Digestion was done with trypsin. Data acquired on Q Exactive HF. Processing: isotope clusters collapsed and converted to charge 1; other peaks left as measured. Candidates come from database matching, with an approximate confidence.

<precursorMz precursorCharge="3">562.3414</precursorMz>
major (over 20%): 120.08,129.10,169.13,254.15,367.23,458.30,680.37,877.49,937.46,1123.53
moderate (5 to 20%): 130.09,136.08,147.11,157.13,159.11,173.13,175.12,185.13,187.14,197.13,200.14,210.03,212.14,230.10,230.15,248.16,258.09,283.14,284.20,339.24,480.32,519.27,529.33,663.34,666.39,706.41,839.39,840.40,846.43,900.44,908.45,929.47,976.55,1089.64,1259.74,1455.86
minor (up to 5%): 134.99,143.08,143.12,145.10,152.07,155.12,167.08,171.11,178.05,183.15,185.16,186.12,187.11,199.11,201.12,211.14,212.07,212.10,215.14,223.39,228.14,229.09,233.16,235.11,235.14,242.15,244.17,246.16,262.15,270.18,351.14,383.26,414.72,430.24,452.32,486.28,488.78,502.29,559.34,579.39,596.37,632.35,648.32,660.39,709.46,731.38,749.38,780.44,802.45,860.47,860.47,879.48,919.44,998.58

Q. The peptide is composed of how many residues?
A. The peptide has 16 residues.

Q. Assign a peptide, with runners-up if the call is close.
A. TKPVGIIVPNHAPLTK
Certainty: 0.99

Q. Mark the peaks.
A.
| m/z | ion |
|---|---|
| 129.10 | y1-H2O |
| 877.49 | y8 |
| 254.15 | int. PVG |
| 458.30 | y4 |
| 367.23 | int. PVGI |
| 1259.74 | y12 |
| 976.55 | y9 |
| 230.15 | b2 |
| 480.32 | int. PVGII |
| 147.11 | y1 |
| 1089.64 | y10 |
| 284.20 | int. GII |
| 212.14 | b2-H2O |
| 130.09 | y1-NH3 |
| 248.16 | y2 |
| 529.33 | y5 |
| 1455.86 | y14 |
| 666.39 | y6 |
| 270.18 | int. VGI |
| 430.24 | y8-H2O(2+) |
| 860.47 | y8-NH3 |
| 596.37 | b6 |
| 579.39 | int. PVGIIV |
| 383.26 | int. VGII |
| 488.78 | y9(2+) |
| 709.46 | b7 |
| 780.44 | y7 |
| 242.15 | b5(2+) |

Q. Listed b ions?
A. b2, b5, b6 and b7.